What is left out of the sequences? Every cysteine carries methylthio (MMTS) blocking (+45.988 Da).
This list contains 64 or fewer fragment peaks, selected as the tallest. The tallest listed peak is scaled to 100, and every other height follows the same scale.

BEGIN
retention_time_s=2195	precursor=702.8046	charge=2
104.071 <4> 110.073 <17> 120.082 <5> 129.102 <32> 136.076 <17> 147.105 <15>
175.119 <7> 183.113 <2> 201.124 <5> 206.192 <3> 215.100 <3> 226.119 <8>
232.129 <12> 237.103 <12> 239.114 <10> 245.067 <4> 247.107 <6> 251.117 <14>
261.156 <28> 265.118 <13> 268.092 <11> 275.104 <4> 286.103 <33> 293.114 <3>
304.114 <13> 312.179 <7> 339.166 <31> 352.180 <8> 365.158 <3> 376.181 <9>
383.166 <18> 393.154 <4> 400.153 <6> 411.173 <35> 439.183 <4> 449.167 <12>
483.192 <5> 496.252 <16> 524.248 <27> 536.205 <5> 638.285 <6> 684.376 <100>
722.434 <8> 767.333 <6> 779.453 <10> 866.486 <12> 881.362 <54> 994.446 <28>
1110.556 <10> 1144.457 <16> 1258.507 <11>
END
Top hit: GDTHLGGEDFDNK, very high
Elemental formula: C58H85N17O24 | Calculated mass: 1403.5953 Da | Precursor error: -0.5 ppm | Explained intensity: 37% | Bond coverage: 7 of 12 | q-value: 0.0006
Fragment annotation: y(8) = 881.362; y(1)-18 = 129.102; y(9) = 994.446; y(2) = 261.156; b(5) = 524.248; immonium H = 110.073; b(11) = 1144.457; a(5) = 496.252; internal-GEDF = 449.167; b(12) = 1258.507; y(3) = 376.181; b(8) = 767.333; b(7) = 638.285; immonium F = 120.082; b(4)-18 = 393.154

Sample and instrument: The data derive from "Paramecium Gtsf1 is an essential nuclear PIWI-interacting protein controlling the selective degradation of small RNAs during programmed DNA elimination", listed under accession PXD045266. The material is from Paramecium triaurelia. Recorded for this sample: strain: 51; material: whole cells; time: about 1.5 h before onset of autogamy; extract: anti-FLAG immunoprecipitation. Proteolytic enzyme: trypsin. The spectra were recorded on LTQ Orbitrap Elite.